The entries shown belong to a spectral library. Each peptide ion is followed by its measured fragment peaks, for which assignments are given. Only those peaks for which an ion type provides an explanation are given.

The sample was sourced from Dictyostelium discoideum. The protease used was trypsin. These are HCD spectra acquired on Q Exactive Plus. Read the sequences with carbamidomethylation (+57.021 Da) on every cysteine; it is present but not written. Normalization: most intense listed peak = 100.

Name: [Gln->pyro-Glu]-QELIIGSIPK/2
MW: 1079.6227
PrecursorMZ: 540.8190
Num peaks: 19
129.102 15 y1-H2O
130.086 7 y1-NH3
147.113 15 y1
171.113 3 internal-IG
183.150 15 internal-IP-CO
211.144 3 internal-IP
226.155 20 y2-H2O
241.083 3 b2
244.166 100 y2
326.171 4 a3
354.167 37 b3
357.250 4 y3
371.227 2 internal-IIGS
439.256 36 a4
444.287 2 y4
467.251 37 b4
501.303 64 y5
614.388 85 y6
727.475 11 y7
Match confidence: 0.99